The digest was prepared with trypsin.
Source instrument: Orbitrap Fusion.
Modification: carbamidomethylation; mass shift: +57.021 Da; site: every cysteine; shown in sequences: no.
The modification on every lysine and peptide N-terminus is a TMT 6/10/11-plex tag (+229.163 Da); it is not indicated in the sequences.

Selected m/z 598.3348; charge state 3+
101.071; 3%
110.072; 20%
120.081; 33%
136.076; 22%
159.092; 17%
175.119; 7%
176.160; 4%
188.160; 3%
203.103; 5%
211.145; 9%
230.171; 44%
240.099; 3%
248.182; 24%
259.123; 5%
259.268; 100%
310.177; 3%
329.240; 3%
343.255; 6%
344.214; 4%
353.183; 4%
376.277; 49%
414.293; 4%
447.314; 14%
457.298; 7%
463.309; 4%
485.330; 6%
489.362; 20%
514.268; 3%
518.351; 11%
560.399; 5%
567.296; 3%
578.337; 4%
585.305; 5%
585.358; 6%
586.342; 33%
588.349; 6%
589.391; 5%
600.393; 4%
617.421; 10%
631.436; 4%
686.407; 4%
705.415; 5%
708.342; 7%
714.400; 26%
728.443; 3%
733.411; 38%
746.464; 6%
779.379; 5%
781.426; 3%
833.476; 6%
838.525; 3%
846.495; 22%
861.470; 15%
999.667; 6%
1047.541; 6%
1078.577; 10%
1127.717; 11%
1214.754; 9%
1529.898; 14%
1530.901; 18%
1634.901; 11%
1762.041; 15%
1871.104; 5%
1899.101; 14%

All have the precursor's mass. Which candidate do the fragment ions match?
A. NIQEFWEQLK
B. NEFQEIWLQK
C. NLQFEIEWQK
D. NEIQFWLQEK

A fits best. Number of matched b and y ions: 10 for A, 3 for B, 5 for C and 7 for D.

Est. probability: 90%
Identified fragments:
  101.071 imm Q
  120.081 imm F
  159.092 imm W
  230.171 tag ion
  344.214 b1
  376.277 y1
  457.298 b2
  489.362 y2
  585.358 b3
  600.393 y3-17
  617.421 y3
  686.407 a4
  714.400 b4
  746.464 y4
  833.476 a5
  861.470 b5
  1047.541 b6